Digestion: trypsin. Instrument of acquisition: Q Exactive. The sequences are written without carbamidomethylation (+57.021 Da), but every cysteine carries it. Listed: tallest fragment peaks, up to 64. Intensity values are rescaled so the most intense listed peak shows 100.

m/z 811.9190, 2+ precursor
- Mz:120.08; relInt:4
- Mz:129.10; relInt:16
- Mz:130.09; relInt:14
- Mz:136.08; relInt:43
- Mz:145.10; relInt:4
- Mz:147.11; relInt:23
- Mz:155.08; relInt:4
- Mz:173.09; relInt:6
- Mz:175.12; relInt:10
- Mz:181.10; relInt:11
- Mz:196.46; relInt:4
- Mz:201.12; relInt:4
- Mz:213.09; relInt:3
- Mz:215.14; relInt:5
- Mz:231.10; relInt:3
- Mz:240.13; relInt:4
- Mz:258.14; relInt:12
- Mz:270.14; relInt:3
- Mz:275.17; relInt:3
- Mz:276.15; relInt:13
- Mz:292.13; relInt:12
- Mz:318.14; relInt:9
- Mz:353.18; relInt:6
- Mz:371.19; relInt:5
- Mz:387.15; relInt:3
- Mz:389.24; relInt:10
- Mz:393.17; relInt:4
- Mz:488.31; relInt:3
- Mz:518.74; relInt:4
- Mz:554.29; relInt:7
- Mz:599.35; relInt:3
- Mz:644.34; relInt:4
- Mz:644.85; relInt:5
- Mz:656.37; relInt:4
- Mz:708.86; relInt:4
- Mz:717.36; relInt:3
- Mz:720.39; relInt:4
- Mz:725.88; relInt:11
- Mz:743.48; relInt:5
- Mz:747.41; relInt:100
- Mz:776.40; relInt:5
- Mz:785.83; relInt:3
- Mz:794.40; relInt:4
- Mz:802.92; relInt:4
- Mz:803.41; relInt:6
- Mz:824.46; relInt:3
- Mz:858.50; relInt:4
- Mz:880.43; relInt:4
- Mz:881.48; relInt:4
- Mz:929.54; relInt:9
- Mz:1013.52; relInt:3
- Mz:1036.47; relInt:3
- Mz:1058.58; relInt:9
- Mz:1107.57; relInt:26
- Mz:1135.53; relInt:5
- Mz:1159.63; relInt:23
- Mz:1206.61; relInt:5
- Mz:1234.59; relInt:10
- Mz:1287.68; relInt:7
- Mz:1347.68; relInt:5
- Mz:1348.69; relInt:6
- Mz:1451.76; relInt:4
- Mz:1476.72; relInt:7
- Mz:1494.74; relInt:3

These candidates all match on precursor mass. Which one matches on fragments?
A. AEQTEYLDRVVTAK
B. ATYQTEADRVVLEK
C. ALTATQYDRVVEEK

Option B. Count of matched b and y ions: 3 for A, 20 for B and 5 for C.

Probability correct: 0.99
Identified fragments:
ion	m/z
y1	147.11
y2	276.15
y3	389.24
y4	488.31
y6	743.48
y7	858.50
y8	929.54
y9	1058.58
y10	1159.63
y11	1287.68
y11^2+	644.34
y12^2+	725.88
y13^2+	776.40
b2	173.09
b9	1036.47
b9^2+	518.74
b10	1135.53
b11	1234.59
b12	1347.68
b13	1476.72
y1-18	129.10
y1-17	130.09
y2-18	258.14
y12-17^2+	717.36
b2-18	155.08
b3-18	318.14
a2	145.10
a11	1206.61
prec-18^2+	802.92
prec-17^2+	803.41
internal-TE-18	213.09
internal-TE	231.10
internal-YQ	292.13
internal-TYQ	393.17
immonium Y	136.08
y11^2+ iso1	644.85
b12 iso1	1348.69